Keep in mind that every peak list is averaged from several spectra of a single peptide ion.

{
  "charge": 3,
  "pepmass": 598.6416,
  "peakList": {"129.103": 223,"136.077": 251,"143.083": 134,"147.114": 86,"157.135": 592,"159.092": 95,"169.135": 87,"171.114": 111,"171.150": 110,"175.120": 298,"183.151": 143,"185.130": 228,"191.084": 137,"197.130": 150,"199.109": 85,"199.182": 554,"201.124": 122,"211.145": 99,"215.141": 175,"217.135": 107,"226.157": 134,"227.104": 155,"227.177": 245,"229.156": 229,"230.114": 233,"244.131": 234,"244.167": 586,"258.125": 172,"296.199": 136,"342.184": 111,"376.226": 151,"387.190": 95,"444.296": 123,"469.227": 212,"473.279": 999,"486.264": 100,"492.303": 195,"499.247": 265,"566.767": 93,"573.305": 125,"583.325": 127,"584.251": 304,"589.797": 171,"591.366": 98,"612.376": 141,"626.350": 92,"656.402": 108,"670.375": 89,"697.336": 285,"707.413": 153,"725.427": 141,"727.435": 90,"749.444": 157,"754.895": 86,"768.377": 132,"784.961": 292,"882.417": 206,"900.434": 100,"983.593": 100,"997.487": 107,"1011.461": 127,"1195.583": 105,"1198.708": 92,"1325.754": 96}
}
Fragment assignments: 136.08 immonium Y, 157.14 a(2)+, 175.12 y(1)+, 185.13 b(2)+, 244.17 a(3)+, 387.19 b(4)+, 469.23 y(3)+, 584.25 y(4)+, 670.38 b(7)+, 697.34 y(5)+, 768.38 y(6)+, 882.42 y(7)+, 1011.46 y(8)+, 1195.58 y(10)+
Peptide call: AISDIVALENALDMYR
Confidence: 0.99
Alternatives: none close
Mods: none | Bonds covered: 11 of 15 | Residues the ladder does not order: A1-I2, S3-D4, I5-V6, M14-Y15

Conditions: The material is from Escherichia coli. The spectra were recorded with HCD fragmentation.